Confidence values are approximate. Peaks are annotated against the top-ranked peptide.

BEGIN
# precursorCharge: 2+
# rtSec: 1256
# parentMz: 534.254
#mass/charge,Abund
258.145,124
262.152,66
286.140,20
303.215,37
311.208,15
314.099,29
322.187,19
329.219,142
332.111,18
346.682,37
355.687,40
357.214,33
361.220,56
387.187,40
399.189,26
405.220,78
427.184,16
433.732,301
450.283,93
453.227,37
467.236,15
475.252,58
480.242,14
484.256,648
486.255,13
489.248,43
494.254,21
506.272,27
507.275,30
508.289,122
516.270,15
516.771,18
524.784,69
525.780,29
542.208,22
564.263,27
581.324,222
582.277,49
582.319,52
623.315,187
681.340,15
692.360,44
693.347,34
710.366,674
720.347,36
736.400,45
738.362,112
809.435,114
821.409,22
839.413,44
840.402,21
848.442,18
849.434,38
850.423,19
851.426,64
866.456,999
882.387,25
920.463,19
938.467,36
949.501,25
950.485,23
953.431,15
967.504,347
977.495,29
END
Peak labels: y2 +SR 262.152, y3 +V 361.220, y4 +F 508.289, y5 +D 623.315, y6 +L 736.400, y7 +D 851.426, y8 +S 938.467, b3 +ESD 332.111, b3-H2O 314.099, b4-H2O 427.184, b5-H2O 542.208
Hits: {"ESDLDFVSR": "strong"}
Modified residues: none
Explained intensity: 12%
Protein match: Rhs element Vgr family protein (MXAN_4800, Q1D312)
Protein positions: 159-167
Species: Myxococcus xanthus

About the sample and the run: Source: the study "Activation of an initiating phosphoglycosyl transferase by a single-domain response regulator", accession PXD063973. The specimen is from Myxococcus xanthus DK 1622. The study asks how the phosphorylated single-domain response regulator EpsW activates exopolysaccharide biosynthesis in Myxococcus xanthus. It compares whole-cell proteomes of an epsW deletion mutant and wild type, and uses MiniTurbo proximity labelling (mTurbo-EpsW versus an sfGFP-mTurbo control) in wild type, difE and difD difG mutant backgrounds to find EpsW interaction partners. Recorded for this sample: strain: DK1622 background; material: cells. Protein cleavage by trypsin. Instrument = Orbitrap Exploris 480; fragmentation = HCD.